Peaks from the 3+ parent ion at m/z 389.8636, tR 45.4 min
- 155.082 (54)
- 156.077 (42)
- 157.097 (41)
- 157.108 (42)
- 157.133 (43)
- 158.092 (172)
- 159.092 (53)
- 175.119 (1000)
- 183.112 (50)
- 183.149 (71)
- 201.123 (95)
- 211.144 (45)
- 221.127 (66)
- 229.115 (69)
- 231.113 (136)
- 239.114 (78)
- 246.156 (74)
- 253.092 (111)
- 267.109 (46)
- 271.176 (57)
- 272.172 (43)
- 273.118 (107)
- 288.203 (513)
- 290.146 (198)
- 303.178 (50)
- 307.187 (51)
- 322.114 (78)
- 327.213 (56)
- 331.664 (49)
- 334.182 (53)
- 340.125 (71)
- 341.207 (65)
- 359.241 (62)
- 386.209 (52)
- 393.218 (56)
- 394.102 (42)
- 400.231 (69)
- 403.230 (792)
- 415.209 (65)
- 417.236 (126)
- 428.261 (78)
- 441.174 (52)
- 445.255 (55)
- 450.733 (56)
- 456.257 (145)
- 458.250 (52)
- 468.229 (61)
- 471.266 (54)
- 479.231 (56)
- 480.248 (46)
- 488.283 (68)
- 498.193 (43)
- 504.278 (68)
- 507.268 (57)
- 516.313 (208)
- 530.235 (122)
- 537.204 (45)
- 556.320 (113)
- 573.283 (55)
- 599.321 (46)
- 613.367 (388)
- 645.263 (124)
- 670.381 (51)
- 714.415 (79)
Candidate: GGSDHTPLLDR, near certain
PTMs: none
Chemical formula: C48H78N16O18
Error: +0.8 ppm
Intensity explained: 53%
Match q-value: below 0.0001
Taxon: Ruegeria pomeroyi
Precursor neutral mass: 1166.569 Da
Peak labels:
  157.108 y1-H2O
  158.092 y1-NH3
  175.119 y1
  183.149 PL-CO internal
  211.144 PL internal
  239.114 HT internal
  253.092 DH internal
  273.118 y2-NH3
  290.146 y2
  307.187 y5++
  322.114 SDH-H2O internal
  340.125 SDH internal
  403.230 y3
  417.236 y7-H2O++
  441.174 SDHT internal
  516.313 y4
  537.204 b6-H2O
  613.367 y5
  714.415 y6

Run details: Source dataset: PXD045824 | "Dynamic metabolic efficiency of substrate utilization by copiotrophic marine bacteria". Species listed for the study: Alteromonas macleodii and Ruegeria pomeroyi DSS-3. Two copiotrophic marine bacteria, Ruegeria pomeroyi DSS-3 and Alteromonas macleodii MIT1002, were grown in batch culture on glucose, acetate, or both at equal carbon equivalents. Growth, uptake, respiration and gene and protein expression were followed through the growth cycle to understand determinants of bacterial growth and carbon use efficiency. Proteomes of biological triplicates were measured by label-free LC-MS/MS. The sample: strain: DSS-3; material: cells; medium: glucose + acetate. Proteins were digested with trypsin. Analysis was carried out on Orbitrap Fusion.